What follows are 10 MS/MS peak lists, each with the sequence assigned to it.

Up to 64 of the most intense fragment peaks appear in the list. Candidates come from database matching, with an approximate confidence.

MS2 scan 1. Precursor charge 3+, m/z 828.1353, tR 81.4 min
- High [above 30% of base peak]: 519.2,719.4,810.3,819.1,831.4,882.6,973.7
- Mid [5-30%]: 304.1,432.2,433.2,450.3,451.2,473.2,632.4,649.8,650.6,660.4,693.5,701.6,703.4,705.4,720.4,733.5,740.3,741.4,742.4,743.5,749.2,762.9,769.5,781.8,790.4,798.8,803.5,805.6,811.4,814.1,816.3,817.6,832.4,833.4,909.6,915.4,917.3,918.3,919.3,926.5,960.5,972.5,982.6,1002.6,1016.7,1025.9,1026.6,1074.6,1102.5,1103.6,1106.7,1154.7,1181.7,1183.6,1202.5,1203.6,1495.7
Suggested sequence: (tmtpro)-VEAVQPGPVVELQLSLSQER
How sure: 99%
Alternatives: n/a
Annotated peaks:
  304.1 y2+
  432.2 y3+
  519.2 y4+
  632.4 y5+
  719.4 y6+
  832.4 y7+
  960.5 y8+
  1202.5 y10+
  703.4 b4+
  831.4 b5+
  1181.7 b9+
  705.4 b11++
  882.6 b14++
  926.5 b15++
  982.6 b16++
  1154.7 b19++
  973.7 b16-H2O++
  803.5 a5+
  720.4 y6+ iso1
  833.4 y7+ iso1

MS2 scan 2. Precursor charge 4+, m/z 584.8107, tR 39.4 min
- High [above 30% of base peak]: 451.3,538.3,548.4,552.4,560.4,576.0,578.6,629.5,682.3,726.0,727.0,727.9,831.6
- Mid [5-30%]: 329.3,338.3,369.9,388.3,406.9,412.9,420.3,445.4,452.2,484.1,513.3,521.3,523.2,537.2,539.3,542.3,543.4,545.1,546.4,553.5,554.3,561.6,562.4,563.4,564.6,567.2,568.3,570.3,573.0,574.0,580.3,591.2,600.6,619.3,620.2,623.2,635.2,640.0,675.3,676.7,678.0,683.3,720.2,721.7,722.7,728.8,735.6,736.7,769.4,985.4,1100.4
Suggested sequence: (tmtpro)-DFDSSEDEK(tmtpro)HSK(tmtpro)
How sure: 99%
Alternatives: n/a
Annotated peaks:
  451.3 y1+
  538.3 y2+
  675.3 y3+
  338.3 y3++
  554.3 y4++
  676.7 y6++
  552.4 y9+++
  420.3 b1+
  567.2 b2+
  682.3 b3+
  769.4 b4+
  985.4 b6+
  1100.4 b7+
  831.6 b9++
  629.5 b11+++
  452.2 y1+ iso1
  568.3 b2+ iso1
  683.3 b3+ iso1

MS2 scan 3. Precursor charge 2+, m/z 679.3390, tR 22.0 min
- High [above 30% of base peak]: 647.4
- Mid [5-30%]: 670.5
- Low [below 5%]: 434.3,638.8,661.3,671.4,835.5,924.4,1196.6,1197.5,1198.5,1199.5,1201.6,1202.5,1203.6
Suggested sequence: (tmtpro)-ENSTVM(ox)SNR
How sure: 90%
Alternatives: n/a
Annotated peaks:
  434.3 b1+
  835.5 b5+
  670.5 precursor-H2O++

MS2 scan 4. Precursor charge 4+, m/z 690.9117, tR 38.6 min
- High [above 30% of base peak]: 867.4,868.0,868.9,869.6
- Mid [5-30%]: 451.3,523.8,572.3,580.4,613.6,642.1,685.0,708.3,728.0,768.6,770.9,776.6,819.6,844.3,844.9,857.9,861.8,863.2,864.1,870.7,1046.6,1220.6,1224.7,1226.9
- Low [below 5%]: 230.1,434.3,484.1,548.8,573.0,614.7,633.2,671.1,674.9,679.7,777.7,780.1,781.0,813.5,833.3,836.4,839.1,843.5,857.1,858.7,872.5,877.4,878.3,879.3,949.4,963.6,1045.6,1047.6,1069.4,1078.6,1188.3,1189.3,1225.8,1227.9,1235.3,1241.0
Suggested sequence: (tmtpro)-ETK(tmtpro)EEGK(tmtpro)PLQQEK(tmtpro)
How sure: 99%
Alternatives: n/a
Annotated peaks:
  451.3 y1+
  580.4 y2+
  708.3 y3+
  836.4 y4+
  1046.6 y6+
  523.8 y6++
  768.6 y8++
  833.3 y9++
  776.6 y12+++
  642.1 b6++
  857.9 b7++
  572.3 b7+++
  728.0 b11+++
  1078.6 b4-H2O+
  1047.6 y6+ iso1

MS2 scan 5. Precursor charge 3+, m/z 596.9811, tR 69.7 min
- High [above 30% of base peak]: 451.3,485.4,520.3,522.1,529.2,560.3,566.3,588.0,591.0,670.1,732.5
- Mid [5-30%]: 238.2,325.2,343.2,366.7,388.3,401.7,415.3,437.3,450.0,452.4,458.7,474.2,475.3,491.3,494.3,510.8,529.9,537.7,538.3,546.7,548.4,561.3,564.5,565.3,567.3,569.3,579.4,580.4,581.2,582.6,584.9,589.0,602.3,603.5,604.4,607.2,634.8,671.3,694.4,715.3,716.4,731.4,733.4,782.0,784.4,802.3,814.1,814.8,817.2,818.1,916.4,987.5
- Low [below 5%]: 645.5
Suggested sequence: (tmtpro)-WIQPSASC(mmts)DK(tmtpro)
How sure: 99%
Alternatives: n/a
Annotated peaks:
  451.3 y1+
  566.3 y2+
  715.3 y3+
  802.3 y4+
  401.7 y4++
  437.3 y5++
  529.2 y7++
  491.3 b1+
  732.5 b3+
  916.4 b5+
  458.7 b5++
  987.5 b6+
  494.3 b6++
  537.7 b7++
  670.1 b9++
  784.4 y4-H2O+
  520.3 y7-H2O++
  485.4 b6-H2O++
  603.5 b8-H2O++
  591.0 precursor-H2O+++
  452.4 y1+ iso1
  567.3 y2+ iso1
  716.4 y3+ iso1
  733.4 b3+ iso1

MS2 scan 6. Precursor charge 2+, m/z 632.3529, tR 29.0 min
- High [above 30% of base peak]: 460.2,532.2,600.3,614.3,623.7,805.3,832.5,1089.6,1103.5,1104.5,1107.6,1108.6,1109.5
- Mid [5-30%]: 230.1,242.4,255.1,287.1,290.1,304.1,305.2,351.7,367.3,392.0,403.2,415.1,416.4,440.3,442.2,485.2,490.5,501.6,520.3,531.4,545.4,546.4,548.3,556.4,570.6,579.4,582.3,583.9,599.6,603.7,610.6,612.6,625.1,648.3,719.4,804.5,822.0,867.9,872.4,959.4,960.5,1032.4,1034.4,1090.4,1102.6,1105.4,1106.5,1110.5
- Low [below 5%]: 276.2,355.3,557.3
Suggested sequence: (tmtpro)-SQQALQER
How sure: 98%
Alternatives: n/a
Annotated peaks:
  304.1 y2+
  545.4 y4+
  872.4 y7+
  520.3 b2+
  648.3 b3+
  719.4 b4+
  832.5 b5+
  960.5 b6+
  1089.6 b7+
  287.1 y2-NH3+
  415.1 y3-NH3+
  804.5 a5+
  623.7 precursor-H2O++
  1090.4 b7+ iso1

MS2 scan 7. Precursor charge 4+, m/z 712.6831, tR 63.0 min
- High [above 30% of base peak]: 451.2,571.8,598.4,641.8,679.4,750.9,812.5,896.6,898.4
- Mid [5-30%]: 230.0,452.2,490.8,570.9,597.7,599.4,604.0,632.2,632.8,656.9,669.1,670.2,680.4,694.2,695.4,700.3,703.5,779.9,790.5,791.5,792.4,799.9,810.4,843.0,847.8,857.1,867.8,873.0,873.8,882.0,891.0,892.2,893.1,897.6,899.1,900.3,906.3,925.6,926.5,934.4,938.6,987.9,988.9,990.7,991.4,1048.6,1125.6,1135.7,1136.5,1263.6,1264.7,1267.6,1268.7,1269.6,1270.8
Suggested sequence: (tmtpro)-NK(tmtpro)EGNK(tmtpro)EPILVDFK(tmtpro)
How sure: 99%
Alternatives: n/a
Annotated peaks:
  451.2 y1+
  598.4 y2+
  812.5 y4+
  925.6 y5+
  1135.7 y7+
  1264.7 y8+
  632.8 y8++
  906.3 y10++
  934.4 y11++
  490.8 b3++
  792.4 b6++
  857.1 b7++
  571.8 b7+++
  641.8 b9+++
  679.4 b10+++
  1125.6 b12++
  750.9 b12+++
  799.9 b13+++
  695.4 y3-H2O+
  896.6 b8-H2O++
  452.2 y1+ iso1
  599.4 y2+ iso1
  926.5 y5+ iso1
  1136.5 y7+ iso1

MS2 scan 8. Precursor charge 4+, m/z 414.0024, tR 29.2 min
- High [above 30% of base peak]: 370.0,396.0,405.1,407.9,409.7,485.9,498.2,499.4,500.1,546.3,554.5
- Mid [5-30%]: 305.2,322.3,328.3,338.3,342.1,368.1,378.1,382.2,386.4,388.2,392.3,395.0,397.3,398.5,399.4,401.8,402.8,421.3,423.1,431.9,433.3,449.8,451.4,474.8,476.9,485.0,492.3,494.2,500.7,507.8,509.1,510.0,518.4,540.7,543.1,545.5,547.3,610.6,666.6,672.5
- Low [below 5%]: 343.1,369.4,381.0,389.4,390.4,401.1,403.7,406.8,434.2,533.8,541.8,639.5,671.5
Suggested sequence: (tmtpro)-AGLHERPHK(tmtpro)
How sure: 98%
Alternatives: n/a
Annotated peaks:
  451.4 y1+
  485.9 y5++
  554.5 y6++
  370.0 y6+++
  407.9 y7+++
  433.3 b2+
  546.3 b3+
  342.1 b4++
  405.1 a2+
  401.8 b8+++ or y7-H2O+++
  409.7 precursor-H2O++++
  434.2 b2+ iso1
  547.3 b3+ iso1

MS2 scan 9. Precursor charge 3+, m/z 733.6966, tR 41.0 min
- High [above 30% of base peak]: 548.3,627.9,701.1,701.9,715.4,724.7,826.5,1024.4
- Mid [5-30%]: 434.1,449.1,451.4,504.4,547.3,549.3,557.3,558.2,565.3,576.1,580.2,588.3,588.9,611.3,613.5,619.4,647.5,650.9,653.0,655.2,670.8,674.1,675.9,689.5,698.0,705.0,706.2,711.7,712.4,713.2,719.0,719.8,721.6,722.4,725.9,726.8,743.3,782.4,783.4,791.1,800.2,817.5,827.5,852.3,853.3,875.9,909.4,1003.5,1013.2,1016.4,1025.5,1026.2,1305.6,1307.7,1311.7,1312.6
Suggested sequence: (ac)-M(ox)DDK(tmtpro)GDPSNEEAPK(tmtpro)
How sure: 98%
Alternatives: n/a
Annotated peaks:
  451.4 y1+
  548.3 y2+
  619.4 y3+
  588.3 y8++
  674.1 y10++
  670.8 y13+++
  852.3 b4+
  909.4 b5+
  1024.4 b6+
  791.1 b11++
  826.5 b12++
  653.0 b9-H2O++
  549.3 y2+ iso1
  1025.5 b6+ iso1

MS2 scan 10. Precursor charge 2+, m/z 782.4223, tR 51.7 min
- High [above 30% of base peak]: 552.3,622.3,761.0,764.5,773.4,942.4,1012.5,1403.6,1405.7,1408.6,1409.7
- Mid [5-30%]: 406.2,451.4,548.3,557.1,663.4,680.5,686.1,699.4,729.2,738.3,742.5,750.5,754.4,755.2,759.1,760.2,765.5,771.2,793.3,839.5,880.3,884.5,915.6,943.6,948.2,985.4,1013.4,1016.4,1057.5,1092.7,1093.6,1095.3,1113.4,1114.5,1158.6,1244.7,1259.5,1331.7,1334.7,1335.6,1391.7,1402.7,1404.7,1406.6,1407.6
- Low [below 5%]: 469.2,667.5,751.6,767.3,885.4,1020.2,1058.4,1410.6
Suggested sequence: (tmtpro)-TTDC(mmts)LQTK(tmtpro)
How sure: 99%
Alternatives: n/a
Annotated peaks:
  451.4 y1+
  552.3 y2+
  680.5 y3+
  793.3 y4+
  942.4 y5+
  1057.5 y6+
  1158.6 y7+
  406.2 b1+
  622.3 b3+
  771.2 b4+
  884.5 b5+
  1012.5 b6+
  1113.4 b7+
  663.4 y3-NH3+
  773.4 precursor-H2O++
  885.4 b5+ iso1
  943.6 y5+ iso1
  1013.4 b6+ iso1
  1114.5 b7+ iso1

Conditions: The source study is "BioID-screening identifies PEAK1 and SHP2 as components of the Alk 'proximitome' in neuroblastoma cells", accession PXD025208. The sample was obtained from Homo sapiens. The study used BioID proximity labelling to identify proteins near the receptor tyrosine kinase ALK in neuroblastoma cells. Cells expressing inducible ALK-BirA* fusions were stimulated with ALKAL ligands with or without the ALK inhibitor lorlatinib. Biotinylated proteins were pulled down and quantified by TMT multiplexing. The proteins underwent trypsin digestion. Instrument used: Orbitrap Fusion Lumos. Fragmentation used: CID. Fragments were measured at unit resolution, so match them within 0.5 m/z.